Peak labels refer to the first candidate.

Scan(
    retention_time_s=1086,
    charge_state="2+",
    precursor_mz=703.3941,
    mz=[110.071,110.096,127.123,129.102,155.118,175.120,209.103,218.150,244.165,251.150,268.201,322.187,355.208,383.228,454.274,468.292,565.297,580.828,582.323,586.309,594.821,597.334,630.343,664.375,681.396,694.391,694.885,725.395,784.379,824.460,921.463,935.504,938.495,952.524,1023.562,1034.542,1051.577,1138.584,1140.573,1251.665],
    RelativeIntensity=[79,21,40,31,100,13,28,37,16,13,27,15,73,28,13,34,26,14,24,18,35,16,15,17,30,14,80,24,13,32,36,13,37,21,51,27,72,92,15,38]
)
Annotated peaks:
| m/z | ion |
|---|---|
| 155.118 | b1+ |
| 1138.584 | y10+ |
| 694.885 | prec-NH3++ |
| 110.071 | immonium H |
| 355.208 | y3+ |
| 1051.577 | b9+ |
| 1023.562 | y9+ |
| 127.123 | a1+ |
| 1251.665 | y11+ |
| 218.150 | y2+ |
| 938.495 | b8+ |
| 921.463 | b8-NH3+ |
| 594.821 | b10++ |
| 468.292 | y4+ |
| 824.460 | y7+ |
| 129.102 | y1-H2O+ |
| 681.396 | b6+ |
| 209.103 | int(HA) |
| 383.228 | b3+ |
| 268.201 | b2+ |
| 1034.542 | b9-NH3+ |
| 565.297 | b5-NH3+ |
| 725.395 | y6+ |
| 582.323 | b5+ |
| 952.524 | y8+ |
| 586.309 | b10-NH3++ |
| 597.334 | y5+ |
| 630.343 | b11++ |
| 322.187 | int(LHA) |
| 694.391 | prec-H2O++ |
| 251.150 | int(LH) |
Ranking:
#1 (+26.02)-KLDAQVQELHAK (confidence 90%)
Theoretical neutral mass: 1404.7725 Da
Error: +0.8 ppm
Backbone bonds with an ion: 11 of 11
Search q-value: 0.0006
Protein's organism: Mus musculus
Precursor neutral mass: 1404.774 Da

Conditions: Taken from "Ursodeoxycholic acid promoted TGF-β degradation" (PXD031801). Species of origin: Mus musculus. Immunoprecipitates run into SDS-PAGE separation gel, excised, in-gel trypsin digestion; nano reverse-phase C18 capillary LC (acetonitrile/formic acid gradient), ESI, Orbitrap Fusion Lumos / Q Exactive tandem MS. The sample was digested using trypsin. MS2 spectra: HCD, acquired on Orbitrap Fusion Lumos.